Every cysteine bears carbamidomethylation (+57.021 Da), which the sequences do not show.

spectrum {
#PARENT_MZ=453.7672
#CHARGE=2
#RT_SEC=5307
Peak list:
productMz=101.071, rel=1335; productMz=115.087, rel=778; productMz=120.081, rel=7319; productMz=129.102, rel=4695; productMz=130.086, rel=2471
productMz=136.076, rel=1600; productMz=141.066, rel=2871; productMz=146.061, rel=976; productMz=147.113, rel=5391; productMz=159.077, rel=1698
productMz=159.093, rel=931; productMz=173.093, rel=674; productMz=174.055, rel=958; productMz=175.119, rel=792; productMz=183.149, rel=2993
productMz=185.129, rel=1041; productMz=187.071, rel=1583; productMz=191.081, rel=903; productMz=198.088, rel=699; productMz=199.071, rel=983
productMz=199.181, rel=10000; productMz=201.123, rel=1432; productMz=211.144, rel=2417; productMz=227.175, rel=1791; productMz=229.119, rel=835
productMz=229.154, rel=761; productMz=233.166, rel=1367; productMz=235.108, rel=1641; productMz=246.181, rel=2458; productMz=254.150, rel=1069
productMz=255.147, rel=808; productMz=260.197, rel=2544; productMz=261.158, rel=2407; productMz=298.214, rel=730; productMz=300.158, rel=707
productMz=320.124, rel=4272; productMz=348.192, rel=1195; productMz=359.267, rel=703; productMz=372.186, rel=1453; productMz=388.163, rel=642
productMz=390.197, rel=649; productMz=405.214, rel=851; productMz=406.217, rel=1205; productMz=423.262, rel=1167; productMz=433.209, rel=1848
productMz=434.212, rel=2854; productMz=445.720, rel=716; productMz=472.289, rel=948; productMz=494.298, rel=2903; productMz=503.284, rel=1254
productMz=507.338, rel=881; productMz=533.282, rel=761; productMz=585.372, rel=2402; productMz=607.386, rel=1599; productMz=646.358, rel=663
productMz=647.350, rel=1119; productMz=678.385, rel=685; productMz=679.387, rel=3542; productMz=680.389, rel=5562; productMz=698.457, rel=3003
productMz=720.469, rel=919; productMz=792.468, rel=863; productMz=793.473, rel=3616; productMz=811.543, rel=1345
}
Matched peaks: 147.113 -> y1; 260.197 -> y2; 423.262 -> y3; 494.298 -> y4; 607.386 -> y5; 720.469 -> y6; 187.071 -> b2; 300.158 -> b3; 647.350 -> b6; 129.102 -> y1-H2O; 130.086 -> y1-NH3; 159.077 -> a2; 136.076 -> imm. Y
Interpretation: ADLIAYLK
Confidence in the match: 95%
Competing matches: none
PTMs: none
Monoisotopic mass: 905.5222 Da
Error: -2.6 ppm
Share of listed intensity explained: 23%
Precursor neutral mass: 905.520 Da

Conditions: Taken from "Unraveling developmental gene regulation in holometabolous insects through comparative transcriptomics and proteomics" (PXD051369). Origin (species): Bombyx mori. Conditions of this sample: material: whole animal; time: egg, freshly laid (white); stage: egg. Proteolytic enzyme: trypsin. MS2 spectra: HCD, acquired on Orbitrap Exploris 480.